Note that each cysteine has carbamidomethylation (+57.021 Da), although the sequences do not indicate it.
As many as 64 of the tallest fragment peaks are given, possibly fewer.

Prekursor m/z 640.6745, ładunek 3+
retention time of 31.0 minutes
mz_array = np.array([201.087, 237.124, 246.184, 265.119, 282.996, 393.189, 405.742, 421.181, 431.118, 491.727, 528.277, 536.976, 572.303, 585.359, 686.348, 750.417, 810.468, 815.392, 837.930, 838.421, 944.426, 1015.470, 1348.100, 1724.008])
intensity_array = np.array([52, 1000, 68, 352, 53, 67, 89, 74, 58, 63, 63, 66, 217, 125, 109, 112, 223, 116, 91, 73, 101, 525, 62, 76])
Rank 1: GPEHPHQAQKPQPLEVK 0.90
Mods: none | Elemental formula: C85H134N26O25 | Monoisotopic mass: 1919.0013 Da | Explained intensity: 24% | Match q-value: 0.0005
Fragment matches: 246.184 is y2; 393.189 is a4; 405.742 is y7 2+; 421.181 is b4; 491.727 is b9 2+; 585.359 is y5; 750.417 is y13 2+; 810.468 is y7; 837.930 is b15 2+
Another precursor seems to contribute: TYAEENPNVDK (2+, m/z 640.29): 265.119 is b2; 572.303 is y5; 686.348 is y6; 815.392 is y7; 944.426 is y8; 1015.470 is y9

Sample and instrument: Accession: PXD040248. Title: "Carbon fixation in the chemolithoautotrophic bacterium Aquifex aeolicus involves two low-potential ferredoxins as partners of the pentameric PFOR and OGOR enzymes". Species: Aquifex aeolicus. Conditions of this sample: strain: VF5; material: cells; medium: SME mineral medium with thiosulfate under H2/CO2; time: late exponential phase; extract: total protein extract (5% SDS), S-Trap digestion. The peptides come from proteins digested with trypsin. Instrument: Q Exactive, HCD.